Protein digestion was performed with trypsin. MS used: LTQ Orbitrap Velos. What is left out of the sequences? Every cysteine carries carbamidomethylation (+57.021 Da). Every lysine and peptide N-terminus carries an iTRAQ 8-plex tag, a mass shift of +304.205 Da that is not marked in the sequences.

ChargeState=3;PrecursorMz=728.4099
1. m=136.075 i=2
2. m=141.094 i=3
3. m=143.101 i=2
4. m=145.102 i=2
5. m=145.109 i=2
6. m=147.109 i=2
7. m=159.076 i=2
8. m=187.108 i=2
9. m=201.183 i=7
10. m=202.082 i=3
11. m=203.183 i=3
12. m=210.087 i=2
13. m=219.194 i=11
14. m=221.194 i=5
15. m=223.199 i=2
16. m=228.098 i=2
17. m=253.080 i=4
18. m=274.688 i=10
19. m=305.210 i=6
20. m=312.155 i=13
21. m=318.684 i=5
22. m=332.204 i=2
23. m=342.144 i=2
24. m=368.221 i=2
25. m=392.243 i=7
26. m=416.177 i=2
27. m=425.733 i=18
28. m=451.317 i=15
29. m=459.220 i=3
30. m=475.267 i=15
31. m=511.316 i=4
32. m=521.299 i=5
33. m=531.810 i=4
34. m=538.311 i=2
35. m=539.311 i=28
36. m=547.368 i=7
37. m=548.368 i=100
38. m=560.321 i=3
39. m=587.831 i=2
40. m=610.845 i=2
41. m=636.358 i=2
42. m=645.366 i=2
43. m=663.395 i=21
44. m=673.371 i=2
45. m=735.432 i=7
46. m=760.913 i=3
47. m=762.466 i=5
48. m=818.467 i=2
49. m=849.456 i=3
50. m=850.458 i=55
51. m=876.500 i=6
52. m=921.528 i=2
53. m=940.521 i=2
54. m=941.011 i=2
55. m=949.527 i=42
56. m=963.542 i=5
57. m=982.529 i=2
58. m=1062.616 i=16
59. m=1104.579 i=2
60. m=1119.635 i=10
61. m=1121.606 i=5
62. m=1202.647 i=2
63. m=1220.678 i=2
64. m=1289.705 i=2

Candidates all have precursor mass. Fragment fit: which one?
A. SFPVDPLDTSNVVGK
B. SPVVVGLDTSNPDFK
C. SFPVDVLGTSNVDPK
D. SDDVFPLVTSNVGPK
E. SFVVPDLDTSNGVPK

Choose C, SFPVDVLGTSNVDPK.

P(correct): 99%
Fragment annotation: internal GT 159.076, internal SN 202.082, y(2)^2 274.688, whole tag 305.210, internal PVD 312.155, y(3)^2 332.204, b(1) 392.243, internal SNVD 416.177, y(1) 451.317, internal FPVD 459.220, a(2) 511.316, b(2)-H2O 521.299, b(2) 539.311, y(2) 548.368, b(3) 636.358, y(3) 663.395, b(4) 735.432, y(4) 762.466, b(5) 850.458, y(5) 876.500, a(6) 921.528, b(6) 949.527, y(6) 963.542, b(7) 1062.616, y(8)-NH3 1104.579, b(8) 1119.635, y(8) 1121.606, b(9) 1220.678, b(10)-H2O 1289.705